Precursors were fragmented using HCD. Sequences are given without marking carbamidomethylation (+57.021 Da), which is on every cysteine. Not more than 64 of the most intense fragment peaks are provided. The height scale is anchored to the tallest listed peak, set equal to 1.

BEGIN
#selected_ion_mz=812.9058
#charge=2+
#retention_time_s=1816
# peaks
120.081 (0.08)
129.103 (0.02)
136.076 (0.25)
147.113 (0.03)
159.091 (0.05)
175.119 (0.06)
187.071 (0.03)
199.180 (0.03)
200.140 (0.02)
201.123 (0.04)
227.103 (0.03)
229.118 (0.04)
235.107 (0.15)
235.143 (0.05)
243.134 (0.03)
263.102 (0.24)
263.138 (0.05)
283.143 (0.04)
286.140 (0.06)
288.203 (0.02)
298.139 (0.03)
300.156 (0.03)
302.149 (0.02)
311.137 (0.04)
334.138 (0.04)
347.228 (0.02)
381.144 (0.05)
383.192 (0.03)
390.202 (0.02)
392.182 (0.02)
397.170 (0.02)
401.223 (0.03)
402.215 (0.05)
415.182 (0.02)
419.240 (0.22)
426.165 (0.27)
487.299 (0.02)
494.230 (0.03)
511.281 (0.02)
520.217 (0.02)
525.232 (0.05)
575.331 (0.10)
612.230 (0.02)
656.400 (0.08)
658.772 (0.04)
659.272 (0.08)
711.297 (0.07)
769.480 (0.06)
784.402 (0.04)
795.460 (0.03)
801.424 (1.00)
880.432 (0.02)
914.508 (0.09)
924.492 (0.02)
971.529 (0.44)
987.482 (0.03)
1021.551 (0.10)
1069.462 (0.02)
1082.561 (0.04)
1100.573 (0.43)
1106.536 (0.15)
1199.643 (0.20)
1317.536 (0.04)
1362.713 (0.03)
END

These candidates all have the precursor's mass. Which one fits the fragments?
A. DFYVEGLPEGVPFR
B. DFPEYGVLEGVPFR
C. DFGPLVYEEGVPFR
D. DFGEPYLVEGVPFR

A

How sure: 99%
Matched peaks:
- Imm-F, 120.081
- Imm-Y, 136.076
- y1, 175.119
- int. EG, 187.071
- int. VE-CO, 201.123
- int. PE, 227.103
- int. VE, 229.118
- a2, 235.107
- int. YV-CO, 235.143
- b2, 263.102
- int. YV, 263.138
- int. FY-CO, 283.143
- int. VEG, 286.140
- int. EGL, 300.156
- int. FY, 311.137
- int. PEGV, 383.192
- int. YVE, 392.182
- y3-NH3, 402.215
- y3, 419.240
- b3, 426.165
- b4, 525.232
- y5, 575.331
- b6, 711.297
- y7-NH3, 784.402
- y7, 801.424
- y8, 914.508
- y9, 971.529
- y10-H2O, 1082.561
- y10, 1100.573
- y11, 1199.643
- y12, 1362.713